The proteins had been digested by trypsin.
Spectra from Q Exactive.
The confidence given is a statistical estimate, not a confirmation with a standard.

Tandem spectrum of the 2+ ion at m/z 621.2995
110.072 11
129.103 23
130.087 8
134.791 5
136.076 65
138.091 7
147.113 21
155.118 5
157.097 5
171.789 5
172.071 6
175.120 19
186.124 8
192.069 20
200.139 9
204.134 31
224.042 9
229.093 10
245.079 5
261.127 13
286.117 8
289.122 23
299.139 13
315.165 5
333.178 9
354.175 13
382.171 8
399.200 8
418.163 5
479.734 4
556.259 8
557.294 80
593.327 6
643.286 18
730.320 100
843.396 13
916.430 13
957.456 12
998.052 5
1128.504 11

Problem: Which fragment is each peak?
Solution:
* 175.120 = y1
* 556.259 = y4
* 643.286 = y5
* 730.320 = y6
* 843.396 = y7
* 957.456 = y8
* 1128.504 = y10
* 399.200 = b4
* 382.171 = b4-NH3
* 172.071 = internal GN
* 229.093 = internal NN
* 286.117 = internal GNN
* 315.165 = internal NIS
* 136.076 = imm. Y

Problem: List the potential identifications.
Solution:
* IGNNISSSYMR	near certain

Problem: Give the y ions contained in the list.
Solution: y1, y4, y5, y6, y7, y8 and y10.